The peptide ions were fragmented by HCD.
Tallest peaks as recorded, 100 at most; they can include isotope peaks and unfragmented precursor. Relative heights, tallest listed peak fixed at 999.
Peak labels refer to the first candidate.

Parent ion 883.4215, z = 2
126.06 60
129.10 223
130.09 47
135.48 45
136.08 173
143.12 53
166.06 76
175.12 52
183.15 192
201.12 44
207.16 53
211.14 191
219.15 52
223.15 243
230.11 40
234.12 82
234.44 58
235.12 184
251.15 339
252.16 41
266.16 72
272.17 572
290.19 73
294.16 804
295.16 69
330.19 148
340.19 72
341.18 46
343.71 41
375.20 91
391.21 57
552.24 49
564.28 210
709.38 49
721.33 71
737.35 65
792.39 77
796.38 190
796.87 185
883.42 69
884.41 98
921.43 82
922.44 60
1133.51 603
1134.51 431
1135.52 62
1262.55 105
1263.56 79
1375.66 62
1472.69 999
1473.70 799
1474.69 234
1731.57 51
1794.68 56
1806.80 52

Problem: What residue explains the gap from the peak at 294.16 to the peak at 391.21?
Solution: The observed gap, 97.05, agrees with the residue mass of proline (P), 97.05.

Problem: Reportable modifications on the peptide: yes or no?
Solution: Yes. On the peptide: carbamylation on the N-terminus.

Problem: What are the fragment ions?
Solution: 129.10 a1, 136.08 imm(Y), 175.12 y1, 183.15 internal-PL-CO, 211.14 internal-PL, 235.12 internal-HP, 266.16 a2, 272.17 y2, 294.16 b2, 295.16 b2 isotope, 340.19 internal-PLE, 391.21 b3, 564.28 y4, 792.39 y6, 883.42 prec++, 921.43 y7, 922.44 y7 isotope, 1133.51 y9, 1134.51 y9 isotope, 1135.52 y9 2nd isotope, 1262.55 y10, 1263.56 y10 isotope, 1472.69 y12, 1473.70 y12 isotope, 1474.69 y12 2nd isotope

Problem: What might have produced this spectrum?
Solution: [+43.0058]-LHPLEPDEVEYEPR
Confidence: 99%

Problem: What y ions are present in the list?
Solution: y1, y2, y4, y6, y7, y9, y10 and y12.

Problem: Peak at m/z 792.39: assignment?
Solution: The identity of the m/z 792.39 peak is y6: the last 6 residues (VEYEPR), charge 1+.